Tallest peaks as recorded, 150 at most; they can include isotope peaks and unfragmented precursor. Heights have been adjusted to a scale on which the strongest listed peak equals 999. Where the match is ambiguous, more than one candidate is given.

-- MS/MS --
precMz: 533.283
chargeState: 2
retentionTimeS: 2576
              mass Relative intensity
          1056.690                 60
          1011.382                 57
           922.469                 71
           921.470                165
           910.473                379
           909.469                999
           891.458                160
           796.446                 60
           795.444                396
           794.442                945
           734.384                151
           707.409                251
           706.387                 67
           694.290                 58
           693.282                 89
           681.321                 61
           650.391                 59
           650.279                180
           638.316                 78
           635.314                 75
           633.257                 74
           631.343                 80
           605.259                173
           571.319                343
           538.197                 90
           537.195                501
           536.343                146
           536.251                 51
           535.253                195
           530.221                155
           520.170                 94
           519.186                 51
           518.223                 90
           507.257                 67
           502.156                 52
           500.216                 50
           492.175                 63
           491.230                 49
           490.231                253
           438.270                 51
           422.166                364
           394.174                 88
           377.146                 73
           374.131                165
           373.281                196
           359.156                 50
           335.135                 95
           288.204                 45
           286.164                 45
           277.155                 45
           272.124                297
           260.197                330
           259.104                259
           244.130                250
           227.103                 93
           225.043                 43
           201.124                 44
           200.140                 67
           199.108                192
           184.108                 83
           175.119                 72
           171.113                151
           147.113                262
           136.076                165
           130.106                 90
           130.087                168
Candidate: (+57.02)-VDSGNYILK
Confidence: fairly high
Calculated monoisotopic mass: 1064.5502 Da
Cleavages seen: 8 of 8
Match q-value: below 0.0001
Protein: Titin (Ttn, A2ASS6)
Location: 24398-24406
Observed mass: 1064.551 Da
Residues whose order the peaks leave open: none
Interpreted peaks: 147.113 y_1, 260.197 y_2, 373.281 y_3, 536.343 y_4, 650.391 y_5, 707.409 y_6, 794.442 y_7, 909.469 y_8, 272.124 b_2, 359.156 b_3, 530.221 b_5, 693.282 b_6, 130.087 y_1-NH3, 891.458 y_8-H2O, 244.130 a_2, 259.104 int SGN, 277.155 int YI, 335.135 int GNY, 374.131 int DSGN, 422.166 int SGNY, 136.076 immonium Y, 694.290 b_6 isotope, 795.444 y_7 isotope, 796.446 y_7 2nd isotope, 910.473 y_8 isotope

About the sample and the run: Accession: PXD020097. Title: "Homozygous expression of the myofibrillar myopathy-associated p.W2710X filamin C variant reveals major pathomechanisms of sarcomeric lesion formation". Source organism: Mus musculus. The study examines homozygous knock-in mice carrying the myofibrillar myopathy-associated filamin C p.W2711X truncation to uncover mechanisms of sarcomeric lesion formation. Type I and type II fibers were laser-microdissected from soleus muscle of homozygous and wild-type mice and compared by label-free spectral-counting proteomics. The sample: material: soleus muscle fiber sarcoplasm, laser-microdissected; extract: tryptic digest. Proteins were digested with trypsin. Instrument used: Q Exactive.